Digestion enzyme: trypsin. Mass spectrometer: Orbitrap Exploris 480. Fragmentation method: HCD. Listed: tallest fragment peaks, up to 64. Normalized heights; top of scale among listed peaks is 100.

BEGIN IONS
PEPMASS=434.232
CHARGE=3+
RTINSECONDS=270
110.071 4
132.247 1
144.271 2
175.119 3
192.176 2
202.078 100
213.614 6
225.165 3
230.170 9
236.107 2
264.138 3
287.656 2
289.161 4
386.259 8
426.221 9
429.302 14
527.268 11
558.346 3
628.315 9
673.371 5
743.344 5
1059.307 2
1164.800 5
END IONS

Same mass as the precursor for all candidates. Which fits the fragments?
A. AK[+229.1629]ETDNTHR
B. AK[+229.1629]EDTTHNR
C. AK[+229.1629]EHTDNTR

B.

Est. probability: 99%
Fragment matches:
| m/z | ion |
|---|---|
| 110.071 | immonium H |
| 175.119 | y1 |
| 213.614 | y3²⁺ |
| 230.170 | whole tag |
| 264.138 | y4²⁺ |
| 289.161 | y2 |
| 426.221 | y3 |
| 429.302 | b2 |
| 527.268 | y4 |
| 558.346 | b3 |
| 628.315 | y5 |
| 673.371 | b4 |
| 743.344 | y6 |